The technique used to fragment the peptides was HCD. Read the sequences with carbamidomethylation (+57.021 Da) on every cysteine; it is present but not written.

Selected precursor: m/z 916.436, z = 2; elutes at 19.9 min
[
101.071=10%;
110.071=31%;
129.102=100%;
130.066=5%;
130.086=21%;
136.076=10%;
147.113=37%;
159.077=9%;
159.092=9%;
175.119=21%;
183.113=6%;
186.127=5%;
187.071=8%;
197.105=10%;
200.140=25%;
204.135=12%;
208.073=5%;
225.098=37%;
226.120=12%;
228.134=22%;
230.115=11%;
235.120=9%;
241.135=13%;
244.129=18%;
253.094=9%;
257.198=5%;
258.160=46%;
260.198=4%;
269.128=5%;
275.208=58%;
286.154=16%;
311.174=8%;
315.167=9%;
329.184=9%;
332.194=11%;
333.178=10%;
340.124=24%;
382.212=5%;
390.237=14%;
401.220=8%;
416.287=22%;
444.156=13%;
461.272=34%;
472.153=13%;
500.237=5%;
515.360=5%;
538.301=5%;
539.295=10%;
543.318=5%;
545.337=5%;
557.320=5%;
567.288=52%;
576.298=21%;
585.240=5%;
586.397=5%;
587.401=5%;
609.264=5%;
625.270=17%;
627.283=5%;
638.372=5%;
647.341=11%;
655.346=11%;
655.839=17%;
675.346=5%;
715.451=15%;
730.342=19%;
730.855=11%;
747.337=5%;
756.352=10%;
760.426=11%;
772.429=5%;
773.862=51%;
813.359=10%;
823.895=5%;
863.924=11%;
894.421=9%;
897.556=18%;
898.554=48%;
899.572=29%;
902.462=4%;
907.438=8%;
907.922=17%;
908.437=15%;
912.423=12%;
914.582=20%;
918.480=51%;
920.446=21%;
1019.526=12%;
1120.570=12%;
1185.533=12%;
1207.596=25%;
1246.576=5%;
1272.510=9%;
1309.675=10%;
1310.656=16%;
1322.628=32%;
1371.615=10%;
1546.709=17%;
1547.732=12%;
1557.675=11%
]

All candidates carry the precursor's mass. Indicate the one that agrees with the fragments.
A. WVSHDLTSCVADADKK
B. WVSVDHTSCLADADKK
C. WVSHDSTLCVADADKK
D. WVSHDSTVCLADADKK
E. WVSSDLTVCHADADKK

D fits best.

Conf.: secure
Peak labels:
| m/z | ion |
|---|---|
| 110.07 | immonium H |
| 129.10 | y1-H2O |
| 130.09 | y1-NH3 |
| 147.11 | y1 |
| 159.09 | immonium W |
| 257.20 | y2-H2O |
| 258.16 | a2 |
| 275.21 | y2 |
| 286.15 | b2 |
| 315.17 | internal ADK |
| 340.12 | internal SHD |
| 390.24 | y3 |
| 461.27 | y4 |
| 576.30 | y5 |
| 625.27 | b5 |
| 647.34 | y6 |
| 730.34 | y13^2 |
| 760.43 | y7 |
| 773.86 | y14^2 |
| 813.36 | b7 |
| 894.42 | b8-H2O |
| 907.44 | prec-H2O^2 |
| 907.92 | prec-NH3^2 |
| 912.42 | b8 |
| 920.45 | y8 |
| 1019.53 | y9 |
| 1120.57 | y10 |
| 1185.53 | b10 |
| 1207.60 | y11 |
| 1322.63 | y12 |
| 1371.62 | b12 |
| 1546.71 | y14 |
| 1557.68 | b14 |